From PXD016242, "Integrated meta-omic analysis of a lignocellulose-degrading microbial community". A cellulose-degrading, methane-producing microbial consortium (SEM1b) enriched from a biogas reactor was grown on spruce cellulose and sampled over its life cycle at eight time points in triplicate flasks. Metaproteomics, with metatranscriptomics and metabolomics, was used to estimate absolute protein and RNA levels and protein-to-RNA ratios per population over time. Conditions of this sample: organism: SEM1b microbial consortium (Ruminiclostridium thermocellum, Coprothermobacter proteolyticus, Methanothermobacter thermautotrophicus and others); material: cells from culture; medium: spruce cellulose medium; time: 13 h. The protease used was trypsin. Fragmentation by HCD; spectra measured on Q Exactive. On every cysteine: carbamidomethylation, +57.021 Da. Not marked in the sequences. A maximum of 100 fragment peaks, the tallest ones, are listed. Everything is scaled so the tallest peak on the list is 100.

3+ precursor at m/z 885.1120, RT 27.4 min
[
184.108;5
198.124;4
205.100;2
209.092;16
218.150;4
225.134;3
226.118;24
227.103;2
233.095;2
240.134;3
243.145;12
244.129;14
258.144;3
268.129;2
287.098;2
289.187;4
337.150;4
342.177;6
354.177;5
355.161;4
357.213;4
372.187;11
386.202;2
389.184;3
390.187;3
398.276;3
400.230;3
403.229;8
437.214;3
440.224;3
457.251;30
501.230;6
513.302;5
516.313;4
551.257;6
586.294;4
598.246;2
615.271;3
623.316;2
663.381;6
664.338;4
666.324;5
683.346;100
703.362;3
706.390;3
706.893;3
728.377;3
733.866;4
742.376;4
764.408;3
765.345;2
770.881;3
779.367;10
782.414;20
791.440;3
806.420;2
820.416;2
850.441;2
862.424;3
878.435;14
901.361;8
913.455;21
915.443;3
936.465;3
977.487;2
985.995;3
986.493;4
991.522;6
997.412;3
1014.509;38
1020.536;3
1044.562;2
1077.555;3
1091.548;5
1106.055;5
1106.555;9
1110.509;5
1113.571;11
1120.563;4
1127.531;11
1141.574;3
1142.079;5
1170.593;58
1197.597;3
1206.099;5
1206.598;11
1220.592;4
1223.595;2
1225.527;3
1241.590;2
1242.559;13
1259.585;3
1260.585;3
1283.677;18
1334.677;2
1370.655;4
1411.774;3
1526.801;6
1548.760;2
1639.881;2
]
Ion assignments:
mz,ion
205.100,internal TM-CO
209.092,internal PE-H2O
225.134,b2-H2O+
226.118,b2-NH3+
227.103,internal PE
233.095,internal TM
240.134,internal KE-H2O
243.145,b2+
244.129,internal DK
258.144,internal KE
287.098,internal GND
342.177,y7++
354.177,b3-H2O+
355.161,b3-NH3+
357.213,internal IDK
372.187,b3+
389.184,internal GVTM
398.276,internal KIGV
400.230,y4+
440.224,y5-NH3+
457.251,y5+
501.230,b4+
586.294,y6+
598.246,b5-NH3+
615.271,b5+
666.324,y7-NH3+
683.346,y7+
706.390,y14++
706.893,y14++ iso1
733.866,b13-NH3++
742.376,b13++
764.408,y8-H2O+
770.881,b14++
782.414,y8+
820.416,b15++
862.424,b16-NH3++
901.361,b8+
913.455,y9+
936.465,b17++
977.487,b18-NH3++
985.995,b18++
986.493,b18++ iso1
991.522,y19++
997.412,b9-NH3+
1014.509,y10+
1110.509,b10-NH3+
1113.571,y11+
1127.531,b10+
1141.574,y22++
1142.079,y22++ iso1
1170.593,y12+
1206.099,y23++
1206.598,y23++ iso1
1225.527,b11-NH3+
1242.559,b11+
1283.677,y13+
1370.655,b12+
1411.774,y14+
1526.801,y15+
1639.881,y16+
Best candidate: NKEENGNDLIDKIGVTMVPEGPAGR - 99%
Bonds covered: 19 of 24 | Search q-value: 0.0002 | Protein: Extracellular solute-binding protein family 1 (Cthe_1020, A3DE73) | Residues: 304-328 | Taxon: Acetivibrio thermocellus | Neutral mass: 2652.314 Da | Stretches of unproven order: N1-K2, N7-D8, P22-R25